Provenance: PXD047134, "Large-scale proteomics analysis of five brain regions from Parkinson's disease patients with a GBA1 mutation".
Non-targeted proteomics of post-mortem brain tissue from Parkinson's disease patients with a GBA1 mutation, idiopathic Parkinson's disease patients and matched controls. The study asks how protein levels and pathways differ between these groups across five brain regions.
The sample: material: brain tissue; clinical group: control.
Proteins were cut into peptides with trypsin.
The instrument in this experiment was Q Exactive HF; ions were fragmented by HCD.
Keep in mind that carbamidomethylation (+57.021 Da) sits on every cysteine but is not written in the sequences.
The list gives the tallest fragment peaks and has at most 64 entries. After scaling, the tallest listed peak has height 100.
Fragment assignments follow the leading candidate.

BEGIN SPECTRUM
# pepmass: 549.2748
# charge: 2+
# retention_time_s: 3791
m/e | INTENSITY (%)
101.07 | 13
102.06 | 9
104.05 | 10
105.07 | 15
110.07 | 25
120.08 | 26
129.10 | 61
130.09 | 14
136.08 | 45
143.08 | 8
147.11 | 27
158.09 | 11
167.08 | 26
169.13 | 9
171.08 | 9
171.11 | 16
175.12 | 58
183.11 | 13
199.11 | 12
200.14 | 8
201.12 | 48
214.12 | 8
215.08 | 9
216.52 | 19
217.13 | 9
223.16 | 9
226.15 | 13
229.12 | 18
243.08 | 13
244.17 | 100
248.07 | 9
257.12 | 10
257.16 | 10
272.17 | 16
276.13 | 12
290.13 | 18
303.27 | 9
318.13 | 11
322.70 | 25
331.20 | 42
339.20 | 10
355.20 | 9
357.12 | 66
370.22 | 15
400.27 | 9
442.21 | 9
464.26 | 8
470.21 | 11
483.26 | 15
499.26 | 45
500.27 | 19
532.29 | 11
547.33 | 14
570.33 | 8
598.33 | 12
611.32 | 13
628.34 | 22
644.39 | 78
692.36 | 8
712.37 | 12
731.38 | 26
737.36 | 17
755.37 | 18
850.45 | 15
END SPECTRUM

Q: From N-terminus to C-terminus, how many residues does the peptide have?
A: It has 9 residues.

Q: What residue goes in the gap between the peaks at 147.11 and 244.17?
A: Gap 97.06: proline (P), residue mass 97.05.

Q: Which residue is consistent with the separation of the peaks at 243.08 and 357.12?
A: Difference 114.04, in line with asparagine (N) (residue mass 114.04).

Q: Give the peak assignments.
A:
147.11	y1 +K
244.17	y2 +P
628.34	y5 +QQQ
243.08	b2 +(-17.03)-QM
357.12	b3 +N
470.21	b4 +L
129.10	y1-H2O
130.09	y1-NH3
226.15	y2-H2O
355.20	y3-NH3
483.26	y4-NH3
611.32	y5-NH3
215.08	a2
442.21	a4
101.07	immonium Q
104.05	immonium M

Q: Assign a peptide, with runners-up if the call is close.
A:
#1 (-17.03)-QMNLQQQPK (99%)

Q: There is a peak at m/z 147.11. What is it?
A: The signal at m/z 147.11 is annotated y1: the last residue (K), charge 1+.

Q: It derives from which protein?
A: Serine/threonine-protein kinase PAK 1 (PAK1, Q13153), residues 300 to 308; it is shared, with other genes numbering 1.

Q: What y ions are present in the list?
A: y1, y2 and y5.